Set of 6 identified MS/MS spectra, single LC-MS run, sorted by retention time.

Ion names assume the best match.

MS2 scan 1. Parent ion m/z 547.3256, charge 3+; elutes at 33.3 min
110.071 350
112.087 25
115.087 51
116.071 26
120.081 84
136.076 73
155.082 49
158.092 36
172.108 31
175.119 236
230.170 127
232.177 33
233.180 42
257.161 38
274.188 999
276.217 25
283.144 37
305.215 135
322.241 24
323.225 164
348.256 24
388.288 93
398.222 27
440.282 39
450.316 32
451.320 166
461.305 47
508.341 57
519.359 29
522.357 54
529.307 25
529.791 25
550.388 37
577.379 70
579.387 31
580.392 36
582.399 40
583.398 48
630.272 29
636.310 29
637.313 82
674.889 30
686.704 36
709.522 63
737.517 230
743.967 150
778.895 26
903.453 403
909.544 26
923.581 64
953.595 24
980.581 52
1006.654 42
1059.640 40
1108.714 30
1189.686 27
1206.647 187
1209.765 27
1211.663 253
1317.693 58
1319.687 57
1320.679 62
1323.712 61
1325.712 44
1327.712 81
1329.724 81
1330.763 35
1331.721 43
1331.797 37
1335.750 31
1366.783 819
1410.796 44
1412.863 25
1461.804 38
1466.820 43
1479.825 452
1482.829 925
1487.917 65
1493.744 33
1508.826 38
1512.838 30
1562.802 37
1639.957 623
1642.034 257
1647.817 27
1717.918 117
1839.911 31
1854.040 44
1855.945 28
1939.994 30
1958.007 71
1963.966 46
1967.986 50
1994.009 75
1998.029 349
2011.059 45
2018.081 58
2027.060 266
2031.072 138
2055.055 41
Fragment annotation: y1 +R = 175.119, y2 +V = 274.188, y9 = 903.453, b1 +[TMTpro]-K[TMTpro] = 737.517, b4 +PTA = 1006.654, b8 = 1366.783, y1-NH3 = 158.092, y2-NH3 = 257.161, b8-H2O^2 = 674.889, a1 = 709.522, parent = 1639.957, immonium R-NH3 = 112.087, tag ion = 305.215
Peptide call: [TMTpro]-K[TMTpro]PTASGTDVR (strong, 90%)
Precursor neutral mass: 1638.955 Da

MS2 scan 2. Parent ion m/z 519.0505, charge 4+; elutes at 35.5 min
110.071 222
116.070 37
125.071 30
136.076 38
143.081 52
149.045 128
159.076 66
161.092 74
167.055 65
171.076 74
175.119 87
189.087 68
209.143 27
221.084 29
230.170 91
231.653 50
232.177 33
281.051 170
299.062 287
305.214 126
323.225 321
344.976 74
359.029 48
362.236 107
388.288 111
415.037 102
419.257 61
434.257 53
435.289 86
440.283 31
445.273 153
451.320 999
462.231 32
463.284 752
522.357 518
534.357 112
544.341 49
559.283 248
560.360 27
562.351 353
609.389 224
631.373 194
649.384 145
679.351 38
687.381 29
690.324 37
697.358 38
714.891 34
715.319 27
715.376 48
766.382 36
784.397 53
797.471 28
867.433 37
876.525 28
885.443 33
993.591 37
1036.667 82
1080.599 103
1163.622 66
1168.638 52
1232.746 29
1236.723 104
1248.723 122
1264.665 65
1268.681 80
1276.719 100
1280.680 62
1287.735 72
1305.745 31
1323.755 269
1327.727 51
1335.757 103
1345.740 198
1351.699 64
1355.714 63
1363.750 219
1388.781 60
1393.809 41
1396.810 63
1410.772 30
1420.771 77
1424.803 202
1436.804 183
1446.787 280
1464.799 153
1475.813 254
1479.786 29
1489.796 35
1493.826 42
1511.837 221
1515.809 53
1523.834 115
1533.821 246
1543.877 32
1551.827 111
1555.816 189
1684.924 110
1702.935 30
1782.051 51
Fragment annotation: y1 +K[TMTpro] = 451.320, y2 +A = 522.357, y3 +S = 609.389, y5 +ST = 797.471, y7 +PV = 993.591, y9 +SR = 1236.723, y10 +S = 1323.755, y11 +T = 1424.803, y12 +S = 1511.837, b1 +[TMTpro]-G = 362.236, b2 +T = 463.284, b3 +V = 562.351, b4 +S = 649.384, b8 = 1080.599, b10 +PV = 1276.719, b11 +S = 1363.750, b12 +T = 1464.799, b13 +S = 1551.827, y10-H2O = 1305.745, y12-H2O = 1493.826, b2-H2O = 445.273, b3-H2O = 544.341, b4-H2O = 631.373, b11-H2O = 1345.740, b12-H2O = 1446.787, b13-H2O = 1533.821, a2 = 435.289, a3 = 534.357, a10 = 1248.723, a11 = 1335.757, a12 = 1436.804, a13 = 1523.834, internal SA = 159.076, internal ST-CO = 161.092, internal ST-H2O = 171.076, internal ST = 189.087, tag ion = 305.214
Peptide call: [TMTpro]-GTVSTSSRPVSTSAK[TMTpro] (very strong, 99%)
Precursor neutral mass: 2072.173 Da

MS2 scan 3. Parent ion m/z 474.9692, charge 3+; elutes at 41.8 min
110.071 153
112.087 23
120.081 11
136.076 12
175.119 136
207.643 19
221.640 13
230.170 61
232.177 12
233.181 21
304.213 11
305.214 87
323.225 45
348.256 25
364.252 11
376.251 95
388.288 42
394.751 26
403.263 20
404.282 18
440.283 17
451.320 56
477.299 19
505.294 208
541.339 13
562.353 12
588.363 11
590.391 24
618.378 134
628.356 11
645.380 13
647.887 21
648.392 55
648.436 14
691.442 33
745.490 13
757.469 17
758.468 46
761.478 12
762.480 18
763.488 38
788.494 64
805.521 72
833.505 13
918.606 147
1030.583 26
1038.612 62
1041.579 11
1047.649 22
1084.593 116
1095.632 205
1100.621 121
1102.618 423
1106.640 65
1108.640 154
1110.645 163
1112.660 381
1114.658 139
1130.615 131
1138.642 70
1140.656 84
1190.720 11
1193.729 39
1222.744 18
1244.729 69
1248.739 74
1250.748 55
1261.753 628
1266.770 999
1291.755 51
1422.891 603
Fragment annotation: y1 +R = 175.119, y2^2 +K[TMTpro] = 304.213, y4 +PT = 805.521, y4^2 = 403.263, y5 +L = 918.606, y6 +E = 1047.649, b1 +[TMTpro]-A = 376.251, b2 +E = 505.294, b3 +L = 618.378, y3-NH3 = 691.442, y4-NH3 = 788.494, y4-NH3^2 = 394.751, a1 = 348.256, a2 = 477.299, parent = 1422.891, immonium R-NH3 = 112.087, tag ion = 305.214
Peptide call: [TMTpro]-AELPTK[TMTpro]R (very strong, 99%)
Precursor neutral mass: 1421.886 Da

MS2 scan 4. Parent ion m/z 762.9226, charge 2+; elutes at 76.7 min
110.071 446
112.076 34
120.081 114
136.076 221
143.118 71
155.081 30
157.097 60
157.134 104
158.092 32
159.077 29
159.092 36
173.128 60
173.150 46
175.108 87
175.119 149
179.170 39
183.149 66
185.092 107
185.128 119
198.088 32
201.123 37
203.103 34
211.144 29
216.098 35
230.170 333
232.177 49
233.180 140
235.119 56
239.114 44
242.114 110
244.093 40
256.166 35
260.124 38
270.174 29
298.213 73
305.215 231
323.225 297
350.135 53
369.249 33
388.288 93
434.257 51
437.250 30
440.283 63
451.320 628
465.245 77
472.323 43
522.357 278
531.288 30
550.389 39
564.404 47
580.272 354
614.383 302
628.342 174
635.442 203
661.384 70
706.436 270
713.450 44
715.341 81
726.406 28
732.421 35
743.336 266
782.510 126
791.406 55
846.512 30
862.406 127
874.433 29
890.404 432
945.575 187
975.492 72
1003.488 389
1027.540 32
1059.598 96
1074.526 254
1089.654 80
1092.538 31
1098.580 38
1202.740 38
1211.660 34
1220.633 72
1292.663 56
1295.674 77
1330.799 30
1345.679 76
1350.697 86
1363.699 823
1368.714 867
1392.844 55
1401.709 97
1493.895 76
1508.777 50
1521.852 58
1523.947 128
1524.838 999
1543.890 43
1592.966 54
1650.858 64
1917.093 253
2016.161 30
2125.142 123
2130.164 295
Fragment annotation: y1 +K[TMTpro] = 451.320, y2 +A = 522.357, y3 +L = 635.442, y4 +F = 782.510, y5 +Y = 945.575, b1 +[TMTpro]-C[Carbamidomethyl] = 465.245, b2 +D = 580.272, b3 +Y = 743.336, b4 +F = 890.404, b5 +L = 1003.488, b6 +A = 1074.526, a1 = 437.250, a3 = 715.341, a4 = 862.406, a5 = 975.492, parent = 1524.838, immonium F = 120.081, immonium Y = 136.076, tag ion = 305.215
Peptide call: [TMTpro]-C[Carbamidomethyl]DYFLAK[TMTpro] (very strong, 99%)
Precursor neutral mass: 1523.831 Da

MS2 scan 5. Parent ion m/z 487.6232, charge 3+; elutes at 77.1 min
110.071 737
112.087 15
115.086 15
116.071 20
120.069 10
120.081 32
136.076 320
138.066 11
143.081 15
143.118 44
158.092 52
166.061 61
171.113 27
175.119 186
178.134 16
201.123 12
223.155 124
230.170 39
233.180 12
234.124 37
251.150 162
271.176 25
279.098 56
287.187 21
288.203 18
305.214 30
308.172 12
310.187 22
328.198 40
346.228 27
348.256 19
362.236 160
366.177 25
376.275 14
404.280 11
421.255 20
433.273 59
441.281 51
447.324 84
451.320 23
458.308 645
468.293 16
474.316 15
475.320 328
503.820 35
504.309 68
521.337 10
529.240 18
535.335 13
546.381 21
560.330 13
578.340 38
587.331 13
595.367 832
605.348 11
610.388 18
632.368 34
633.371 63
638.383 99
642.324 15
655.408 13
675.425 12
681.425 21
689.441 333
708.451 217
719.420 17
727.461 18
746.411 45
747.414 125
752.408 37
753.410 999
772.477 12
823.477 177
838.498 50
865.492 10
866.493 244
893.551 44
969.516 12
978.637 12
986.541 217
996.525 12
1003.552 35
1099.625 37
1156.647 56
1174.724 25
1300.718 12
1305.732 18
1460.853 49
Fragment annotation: y1 +R = 175.119, y2 +L = 288.203, y4 +IG = 458.308, y5 +H = 595.367, y6 +I = 708.451, y7 +D = 823.477, y8 +Y = 986.541, y9 +I = 1099.625, b1 +[TMTpro]-G = 362.236, b2 +I = 475.320, b3 +Y = 638.383, b4 +D = 753.410, b5 +I = 866.493, b6 +H = 1003.552, b8^2 +IG = 587.331, y1-NH3 = 158.092, y2-NH3 = 271.176, y3-NH3 = 328.198, y4-NH3 = 441.281, y5-NH3 = 578.340, y8-NH3 = 969.516, a2 = 447.324, a3 = 610.388, a5 = 838.498, parent = 1460.853, internal IG-CO = 143.118, internal IG = 171.113, internal IH-CO = 223.155, internal IH = 251.150, internal YD = 279.098, internal HIG = 308.172, internal DIH = 366.177, internal IHIG = 421.255, internal YDIH = 529.240, immonium H = 110.071, immonium R-NH3 = 112.087, immonium Y = 136.076, tag ion = 305.214
Peptide call: [TMTpro]-GIYDIHIGLR (very strong, 99%)
Precursor neutral mass: 1459.848 Da

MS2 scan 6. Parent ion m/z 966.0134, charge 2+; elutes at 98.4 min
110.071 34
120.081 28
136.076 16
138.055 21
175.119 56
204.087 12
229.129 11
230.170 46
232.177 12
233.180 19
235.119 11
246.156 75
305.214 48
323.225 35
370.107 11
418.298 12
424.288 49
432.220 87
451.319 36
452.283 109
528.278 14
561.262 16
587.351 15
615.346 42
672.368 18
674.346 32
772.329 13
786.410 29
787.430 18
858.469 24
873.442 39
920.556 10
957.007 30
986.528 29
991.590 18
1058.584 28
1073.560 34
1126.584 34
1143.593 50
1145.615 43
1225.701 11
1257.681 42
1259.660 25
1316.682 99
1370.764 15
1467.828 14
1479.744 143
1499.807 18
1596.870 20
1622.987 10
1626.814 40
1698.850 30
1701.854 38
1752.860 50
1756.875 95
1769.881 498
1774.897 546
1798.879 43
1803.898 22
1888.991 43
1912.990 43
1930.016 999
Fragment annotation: y1 +R = 175.119, y2 +A = 246.156, y4 +GE = 432.220, y5 +E = 561.262, y6 +L = 674.346, y7 +I = 787.430, y8 +A = 858.469, y10 +LS = 1058.584, y11 +S = 1145.615, y12 +N = 1259.660, y13 +G = 1316.682, y14 +Y = 1479.744, b1 +[TMTpro]-F = 452.283, b2 +Y = 615.346, b3 +G = 672.368, b4 +N = 786.410, b5 +S = 873.442, b6 +L = 986.528, b7 +S = 1073.560, b9 +AI = 1257.681, b10 +L = 1370.764, b11 +E = 1499.807, y2-NH3 = 229.129, b8-H2O = 1126.584, a1 = 424.288, a2 = 587.351, parent-H2O^2 = 957.007, immonium F = 120.081, immonium Y = 136.076, tag ion = 305.214
Peptide call: [TMTpro]-FYGNSLSAILEGEAR (very strong, 99%)
Precursor neutral mass: 1930.012 Da

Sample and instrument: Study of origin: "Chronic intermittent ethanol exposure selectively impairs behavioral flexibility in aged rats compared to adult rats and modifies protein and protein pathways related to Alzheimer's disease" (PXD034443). The sample was sourced from Rattus norvegicus. Experimental condition: material: hippocampus; time: young adult (8 weeks old at start); tmt mix: ethanol gavage and water gavage rats; fraction: 8. For digestion, trypsin was used. The measurements were made on Q Exactive HF.